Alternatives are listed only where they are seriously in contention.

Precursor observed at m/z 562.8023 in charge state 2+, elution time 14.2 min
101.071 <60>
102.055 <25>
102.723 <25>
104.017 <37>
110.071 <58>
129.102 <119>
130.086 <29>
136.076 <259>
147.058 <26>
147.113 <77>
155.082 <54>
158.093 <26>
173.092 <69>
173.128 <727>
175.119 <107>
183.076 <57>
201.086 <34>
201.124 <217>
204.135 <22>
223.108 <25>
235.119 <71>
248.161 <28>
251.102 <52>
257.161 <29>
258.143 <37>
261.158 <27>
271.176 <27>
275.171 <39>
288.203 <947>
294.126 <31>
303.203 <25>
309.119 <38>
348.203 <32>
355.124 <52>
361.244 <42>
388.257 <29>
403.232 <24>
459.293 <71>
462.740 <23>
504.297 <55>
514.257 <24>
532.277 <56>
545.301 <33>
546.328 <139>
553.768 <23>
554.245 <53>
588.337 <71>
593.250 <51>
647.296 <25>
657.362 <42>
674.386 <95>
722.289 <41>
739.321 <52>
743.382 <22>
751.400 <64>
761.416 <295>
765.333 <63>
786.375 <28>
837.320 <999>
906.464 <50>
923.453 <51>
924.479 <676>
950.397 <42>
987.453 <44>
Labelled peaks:
y1 147.113
y2 248.161
y3 361.244
y5 546.328
y6 674.386
y7 761.416
y8 924.479
y8++ 462.740
b2 201.124
y1-H2O 129.102
y1-NH3 130.086
y6-NH3 657.362
y8-H2O 906.464
a2 173.128
Imm-Q 101.071
Imm-Y 136.076
Leading candidate: TVYSQGQLTK - 99%
Modifications: none
Molecular formula: C49H81N13O17
Mass error: +2.4 ppm
Cleavages seen: 7 of 9
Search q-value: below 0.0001
Taxon: Cellulophaga lytica
Observed mass: 1123.590 Da
Likely co-fragmented peptide: EAGDYEALQK, 2+, precursor 562.27. Ions: b2 201.086, y2 275.171, y3 388.257, y4 459.293, y5 588.337, y6 751.400, y8 923.453

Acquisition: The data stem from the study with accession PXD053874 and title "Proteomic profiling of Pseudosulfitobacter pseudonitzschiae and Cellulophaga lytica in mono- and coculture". Species in the dataset: Cellulophaga lytica and Pseudosulfitobacter pseudonitzschiae. Conditions of this sample: material: cells from agar colonies; medium: RMAR agar (1.2% agar). Cleaved with trypsin. Data were collected with HCD fragmentation on Orbitrap Exploris 480.